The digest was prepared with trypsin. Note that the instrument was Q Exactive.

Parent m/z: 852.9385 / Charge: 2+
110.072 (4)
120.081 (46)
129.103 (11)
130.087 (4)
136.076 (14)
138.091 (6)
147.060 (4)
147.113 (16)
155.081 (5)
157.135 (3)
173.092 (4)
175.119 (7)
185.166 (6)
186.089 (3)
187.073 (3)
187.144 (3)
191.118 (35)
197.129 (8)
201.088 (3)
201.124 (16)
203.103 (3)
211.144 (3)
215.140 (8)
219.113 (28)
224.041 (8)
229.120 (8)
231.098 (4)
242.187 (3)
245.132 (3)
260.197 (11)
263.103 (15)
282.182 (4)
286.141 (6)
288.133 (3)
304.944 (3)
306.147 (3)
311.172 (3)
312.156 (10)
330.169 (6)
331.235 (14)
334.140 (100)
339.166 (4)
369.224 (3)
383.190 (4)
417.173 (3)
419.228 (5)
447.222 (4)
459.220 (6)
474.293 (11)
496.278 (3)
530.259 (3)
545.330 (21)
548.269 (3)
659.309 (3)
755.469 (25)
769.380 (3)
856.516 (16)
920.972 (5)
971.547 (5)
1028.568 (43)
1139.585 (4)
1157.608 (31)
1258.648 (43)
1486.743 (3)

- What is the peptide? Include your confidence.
  AFDLTEGDTPIAE[Methyl]ALK
P(correct): 90%

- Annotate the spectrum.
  {"120.08": "imm. F", "129.10": "y1-H2O+", "130.09": "y1-NH3+", "147.11": "y1+", "187.07": "internal EG", "187.14": "internal LT-CO", "191.12": "a2+", "197.13": "internal LT-H2O", "201.12": "internal DL-CO", "203.10": "internal TE-CO", "211.14": "internal PI", "215.14": "internal LT", "219.11": "b2+", "229.12": "internal DL", "231.10": "internal TE", "242.19": "y2-H2O+", "260.20": "y2+", "263.10": "internal FD", "282.18": "internal PIA", "286.14": "internal AE[Methyl]A", "306.15": "a3+", "312.16": "internal DLT-H2O", "330.17": "internal DLT", "331.24": "y3+", "334.14": "b3+", "419.23": "a4+", "447.22": "b4+", "474.29": "y4+", "496.28": "internal PIAE[Methyl]A", "530.26": "b5-H2O+", "545.33": "y5+", "548.27": "b5+", "659.31": "b6-H2O+", "755.47": "y7+", "856.52": "y8+", "971.55": "y9+", "1028.57": "y10+", "1139.59": "y11-H2O+", "1157.61": "y11+", "1258.65": "y12+"}

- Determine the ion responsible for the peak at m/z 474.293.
  The identity of the m/z 474.293 peak is y4+: the last 4 residues (EALK), charge 1+.

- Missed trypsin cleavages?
  No missed sites.